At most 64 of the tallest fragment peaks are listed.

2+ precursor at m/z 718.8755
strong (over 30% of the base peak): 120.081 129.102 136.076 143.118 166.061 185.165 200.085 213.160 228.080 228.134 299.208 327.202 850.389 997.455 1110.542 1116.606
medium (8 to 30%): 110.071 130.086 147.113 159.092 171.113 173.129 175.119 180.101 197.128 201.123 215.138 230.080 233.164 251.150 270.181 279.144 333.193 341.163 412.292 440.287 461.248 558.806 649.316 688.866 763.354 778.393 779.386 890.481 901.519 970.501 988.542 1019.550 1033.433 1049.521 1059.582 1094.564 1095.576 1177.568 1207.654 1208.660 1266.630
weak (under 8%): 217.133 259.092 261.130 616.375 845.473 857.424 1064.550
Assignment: GLGVIFSNGMQWK, confident, 99%
Elemental formula: C66H101N17O17S | Monoisotopic mass: 1435.7282 Da | Mass error: +5.7 ppm | Share of listed intensity explained: 47% | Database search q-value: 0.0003 | From protein: Cytochrome P450 2C11 (Cyp2c11, P08683)
Fragment matches: y8 (997.455); y9 (1110.542); immonium F (120.081); b3 (228.134); y7 (850.389); a4 (299.208); y1-H2O (129.102); b4 (327.202); a2 (143.118); b2 (171.113); y1 (147.113); a5 (412.292); y6 (763.354); int. LGV (270.181); y2 (333.193); y11 (1266.630); y5 (649.316); y1-NH3 (130.086); y3 (461.248); immonium W (159.092); b5 (440.287)

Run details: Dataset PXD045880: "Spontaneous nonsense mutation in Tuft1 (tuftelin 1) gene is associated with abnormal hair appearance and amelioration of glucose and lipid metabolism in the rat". The sample comes from Rattus norvegicus. The sample: strain: BXH6 recombinant inbred; material: liver; genotype: wild type. Protease used: trypsin. Fragment spectra were generated by HCD and measured on Orbitrap Exploris 480.